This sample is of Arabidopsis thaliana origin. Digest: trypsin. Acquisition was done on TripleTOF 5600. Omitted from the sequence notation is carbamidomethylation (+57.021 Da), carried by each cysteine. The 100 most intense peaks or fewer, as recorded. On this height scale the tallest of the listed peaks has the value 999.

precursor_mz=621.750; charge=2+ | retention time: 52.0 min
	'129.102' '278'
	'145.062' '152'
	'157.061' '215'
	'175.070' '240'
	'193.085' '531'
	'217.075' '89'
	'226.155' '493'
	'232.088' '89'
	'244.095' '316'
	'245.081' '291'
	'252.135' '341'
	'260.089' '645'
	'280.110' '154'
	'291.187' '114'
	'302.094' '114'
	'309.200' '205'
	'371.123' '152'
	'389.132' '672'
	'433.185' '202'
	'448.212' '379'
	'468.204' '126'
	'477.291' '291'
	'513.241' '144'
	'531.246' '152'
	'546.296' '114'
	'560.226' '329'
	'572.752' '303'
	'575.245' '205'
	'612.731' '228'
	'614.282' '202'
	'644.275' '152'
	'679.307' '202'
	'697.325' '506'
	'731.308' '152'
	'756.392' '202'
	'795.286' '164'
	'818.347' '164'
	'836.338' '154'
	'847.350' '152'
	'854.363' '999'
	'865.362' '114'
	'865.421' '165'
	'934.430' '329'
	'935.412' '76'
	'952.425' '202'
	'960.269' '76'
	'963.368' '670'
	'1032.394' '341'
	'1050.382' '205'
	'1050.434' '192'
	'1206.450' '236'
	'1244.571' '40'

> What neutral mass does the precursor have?
1241.485 Da, i.e. (m/z − 1.00728) × 2.

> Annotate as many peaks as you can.
* 145.06 = b2
* 175.07 = y2-H2O
* 193.09 = y2
* 226.16 = int(PK)
* 260.09 = b3
* 280.11 = y3
* 371.12 = b4-H2O
* 389.13 = b4
* 448.21 = y5
* 531.25 = y6-H3PO4
* 560.23 = b11-H2O^2
* 572.75 = precursor-H3PO4^2
* 612.73 = precursor-H2O^2
* 614.28 = b6
* 697.33 = b7-H3PO4
* 756.39 = y8-H3PO4
* 795.29 = b7
* 836.34 = y8-H2O
* 854.36 = y8
* 865.42 = b9-H3PO4
* 952.43 = b10-H3PO4
* 963.37 = b9
* 1032.39 = b10-H2O
* 1050.43 = b10

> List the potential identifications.
SGDEPKT(ph)PASSS (99%)

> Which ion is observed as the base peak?
Peak m/z 854.363 -> y8: the last 8 residues (PKTPASSS), charge 1+.

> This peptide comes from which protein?
Heat shock factor-binding protein (HSBP, Q8GW48), residues 75 to 86 (other genes whose proteins hold it: 3).